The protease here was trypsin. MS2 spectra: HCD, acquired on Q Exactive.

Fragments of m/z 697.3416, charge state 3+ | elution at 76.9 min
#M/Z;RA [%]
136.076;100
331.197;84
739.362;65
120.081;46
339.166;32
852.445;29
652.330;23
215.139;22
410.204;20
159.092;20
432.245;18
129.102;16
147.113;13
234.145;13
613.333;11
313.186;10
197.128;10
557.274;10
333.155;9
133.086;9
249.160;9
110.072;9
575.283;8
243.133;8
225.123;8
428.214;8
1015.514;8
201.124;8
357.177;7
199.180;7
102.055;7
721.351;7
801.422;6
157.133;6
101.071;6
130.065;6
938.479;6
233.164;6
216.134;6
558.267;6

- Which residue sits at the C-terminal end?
  Lysine, written K.

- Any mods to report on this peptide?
  None.

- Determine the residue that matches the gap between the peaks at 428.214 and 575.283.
  A gap of 147.069 fits phenylalanine (F), residue mass 147.068.

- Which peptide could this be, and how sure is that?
  ELNAFLADNSYISGYTPSK
Estimated confidence: near certain, 99%

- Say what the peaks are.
  147.113 → y1
234.145 → y2
331.197 → y3
432.245 → y4
652.330 → y6
739.362 → y7
852.445 → y8
1015.514 → y9
243.133 → b2
357.177 → b3
428.214 → b4
575.283 → b5
129.102 → y1-H2O
216.134 → y2-H2O
313.186 → y3-H2O
721.351 → y7-H2O
225.123 → b2-H2O
339.166 → b3-H2O
410.204 → b4-H2O
557.274 → b5-H2O
102.055 → a1
215.139 → a2
201.124 → int(IS)
333.155 → int(NAF)
120.081 → imm. F
136.076 → imm. Y

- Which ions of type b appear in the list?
  b2, b3, b4 and b5.